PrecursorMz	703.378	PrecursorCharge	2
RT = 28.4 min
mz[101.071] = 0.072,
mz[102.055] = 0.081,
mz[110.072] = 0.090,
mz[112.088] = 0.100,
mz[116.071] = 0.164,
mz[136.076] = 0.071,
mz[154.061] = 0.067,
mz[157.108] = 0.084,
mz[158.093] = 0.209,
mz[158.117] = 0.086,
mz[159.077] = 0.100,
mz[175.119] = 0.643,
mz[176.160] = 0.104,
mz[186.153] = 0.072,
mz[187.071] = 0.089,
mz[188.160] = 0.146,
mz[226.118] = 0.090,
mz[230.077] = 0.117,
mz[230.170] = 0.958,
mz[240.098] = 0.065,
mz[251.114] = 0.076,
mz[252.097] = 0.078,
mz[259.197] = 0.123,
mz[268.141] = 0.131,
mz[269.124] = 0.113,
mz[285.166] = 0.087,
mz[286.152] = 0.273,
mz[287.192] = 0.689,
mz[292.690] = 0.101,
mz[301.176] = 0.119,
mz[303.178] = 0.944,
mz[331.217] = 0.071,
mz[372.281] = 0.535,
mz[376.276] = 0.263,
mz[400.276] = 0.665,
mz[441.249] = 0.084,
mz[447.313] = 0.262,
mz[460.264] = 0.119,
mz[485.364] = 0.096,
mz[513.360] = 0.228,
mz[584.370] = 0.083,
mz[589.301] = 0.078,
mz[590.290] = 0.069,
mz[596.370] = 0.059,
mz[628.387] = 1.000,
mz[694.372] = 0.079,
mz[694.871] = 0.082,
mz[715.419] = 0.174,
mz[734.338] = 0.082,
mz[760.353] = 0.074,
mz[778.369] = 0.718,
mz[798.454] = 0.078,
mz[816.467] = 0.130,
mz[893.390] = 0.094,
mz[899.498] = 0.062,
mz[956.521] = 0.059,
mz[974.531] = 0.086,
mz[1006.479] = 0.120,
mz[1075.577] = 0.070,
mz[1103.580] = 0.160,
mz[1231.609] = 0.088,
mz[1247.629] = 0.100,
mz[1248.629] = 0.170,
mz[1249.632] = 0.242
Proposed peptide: (+229.16)-GIIDSTTGEQR (99%)
Calculated monoisotopic mass: 1404.7412 Da
Matched intensity: 73%
Bond coverage: 9 of 10
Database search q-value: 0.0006
Source protein: Calcium-transporting ATPase (Atp2b3, Q0VF55)
Residues: 776-786
Species: Mus musculus
Peak annotations: b4 (628.387) | whole tag (230.170) | y2 (303.178) | y7 (778.369) | b1 (287.192) | b2 (400.276) | y1 (175.119) | a2 (372.281) | y2-NH3 (286.152) | b3 (513.360) | y1-NH3 (158.093) | b5 (715.419) | b9 (1103.580) | b6 (816.467) | a1 (259.197) | y9 (1006.479) | int TG (159.077) | imm(R-NH3) (112.088) | a3 (485.364) | y8 (893.390) | int GE (187.071) | y2-H2O (285.166) | b8 (974.531) | y1-H2O (157.108) | parent-NH3++ (694.871) | imm(E) (102.055) | parent-H2O++ (694.372) | b6-H2O (798.454) | y7-H2O (760.353) | imm(Q) (101.071) | a9 (1075.577) | y5 (590.290) | b7-H2O (899.498) | b8-H2O (956.521)

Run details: Species of origin: Mus musculus. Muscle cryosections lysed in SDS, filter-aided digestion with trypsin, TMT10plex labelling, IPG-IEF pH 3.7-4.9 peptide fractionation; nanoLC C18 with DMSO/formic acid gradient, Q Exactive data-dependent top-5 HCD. Digestion protease: trypsin. The peptide ions were fragmented by HCD; the mass spectrometer was Q Exactive.